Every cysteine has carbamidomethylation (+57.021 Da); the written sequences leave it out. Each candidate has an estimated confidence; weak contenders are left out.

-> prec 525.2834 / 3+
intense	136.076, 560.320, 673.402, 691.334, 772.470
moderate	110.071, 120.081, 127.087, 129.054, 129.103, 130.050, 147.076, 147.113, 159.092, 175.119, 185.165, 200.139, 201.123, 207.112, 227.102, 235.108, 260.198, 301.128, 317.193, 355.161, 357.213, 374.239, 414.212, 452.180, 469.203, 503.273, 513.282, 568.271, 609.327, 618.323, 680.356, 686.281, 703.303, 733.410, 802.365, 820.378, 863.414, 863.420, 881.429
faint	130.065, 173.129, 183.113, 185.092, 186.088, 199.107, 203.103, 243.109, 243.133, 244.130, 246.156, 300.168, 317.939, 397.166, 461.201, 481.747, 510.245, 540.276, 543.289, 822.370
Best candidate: YAPEQNVVIWNIK
Posterior probability: 0.99
Lower-ranked matches: nothing close
Modified residues: none
Theoretical neutral mass: 1572.8300 Da
Precursor error: -1.1 ppm
Backbone bonds with an ion: 9 of 12
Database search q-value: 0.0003
Neutral mass: 1572.828 Da
Order not fixed by the main ion series: Y1-A2, P3-E4, Q5-N6
Labelled peaks:
| m/z | ion |
|---|---|
| 129.103 | y1-H2O |
| 136.076 | Y immonium |
| 147.113 | y1 |
| 159.092 | W immonium |
| 207.112 | a2 |
| 235.108 | b2 |
| 260.198 | y2 |
| 355.161 | internal PEQ |
| 357.213 | y3-NH3 |
| 374.239 | y3 |
| 414.212 | internal IWN |
| 461.201 | b4 |
| 469.203 | internal PEQN |
| 513.282 | internal VIWN |
| 543.289 | y4-NH3 |
| 560.320 | y4 |
| 568.271 | internal PEQNV |
| 673.402 | y5 |
| 686.281 | b6-NH3 |
| 703.303 | b6 |
| 772.470 | y6 |
| 802.365 | b7 |

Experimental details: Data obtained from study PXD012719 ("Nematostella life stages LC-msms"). The sample analysed here came from Nematostella vectensis. Proteolytic enzyme: trypsin. Spectra from Q Exactive. Peaks come from MaxQuant's processed lists, in which most multiply charged fragments are given as 1+.